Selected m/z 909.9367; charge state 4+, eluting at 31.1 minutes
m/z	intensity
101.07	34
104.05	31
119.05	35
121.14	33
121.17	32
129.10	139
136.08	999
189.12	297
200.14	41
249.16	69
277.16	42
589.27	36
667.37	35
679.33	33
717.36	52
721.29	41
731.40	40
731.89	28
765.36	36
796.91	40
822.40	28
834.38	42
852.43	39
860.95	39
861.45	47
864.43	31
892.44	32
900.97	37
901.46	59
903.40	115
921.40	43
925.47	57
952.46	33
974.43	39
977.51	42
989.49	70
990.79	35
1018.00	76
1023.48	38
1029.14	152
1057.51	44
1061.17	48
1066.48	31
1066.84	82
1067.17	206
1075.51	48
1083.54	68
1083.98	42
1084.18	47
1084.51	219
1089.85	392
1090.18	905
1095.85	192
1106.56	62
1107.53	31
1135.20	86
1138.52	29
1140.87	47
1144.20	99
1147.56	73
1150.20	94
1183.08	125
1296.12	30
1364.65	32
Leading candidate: AKEMEKFIEKVQMQEQGMQAPQHQDDLSYIG - very strong, 99%
Modified residues: none; Calculated monoisotopic mass: 3635.7058 Da; Explained intensity: 54%; Backbone bonds with an ion: 22 of 30; Protein match: Proteasome assembly chaperone family protein (MMP1611, Q6LWU3); Protein's organism: Methanococcus maripaludis
Matched peaks:
m/z 101.07: imm Q
m/z 104.05: imm M
m/z 136.08: imm Y
m/z 189.12: y2
m/z 200.14: b2
m/z 249.16: YI-CO internal
m/z 277.16: YI internal
m/z 589.27: b5
m/z 667.37: b11²⁺
m/z 717.36: b6
m/z 721.29: PQHQDD internal
m/z 731.40: b12²⁺
m/z 765.36: b19³⁺
m/z 796.91: b13²⁺
m/z 852.43: b14-NH3²⁺
m/z 860.95: b14²⁺
m/z 861.45: b14²⁺ 13C
m/z 864.43: b7
m/z 925.47: b15²⁺
m/z 952.46: b24³⁺
m/z 977.51: b8
m/z 989.49: b16²⁺
m/z 990.79: b25³⁺
m/z 1018.00: b17²⁺
m/z 1029.14: b26³⁺
m/z 1066.84: b27³⁺
m/z 1067.17: b27³⁺ 13C
m/z 1083.54: b18²⁺
m/z 1095.85: b28³⁺
m/z 1106.56: b9
m/z 1147.56: b19²⁺
m/z 1150.20: b29³⁺
m/z 1183.08: b20²⁺

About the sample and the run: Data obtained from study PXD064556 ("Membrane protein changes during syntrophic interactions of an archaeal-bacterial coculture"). The study's record names Nitratidesulfovibrio vulgaris str. Hildenborough and Methanococcus maripaludis S2. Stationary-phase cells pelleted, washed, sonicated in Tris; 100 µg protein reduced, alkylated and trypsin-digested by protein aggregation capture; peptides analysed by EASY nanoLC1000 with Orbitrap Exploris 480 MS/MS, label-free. Sample details: treatment: monoculture; material: whole cells; medium: CCMA medium, anaerobic, 37 °C; time: stationary phase. The sample was digested using trypsin. For these measurements the instrument was Orbitrap Exploris 480 and fragmentation was done by HCD.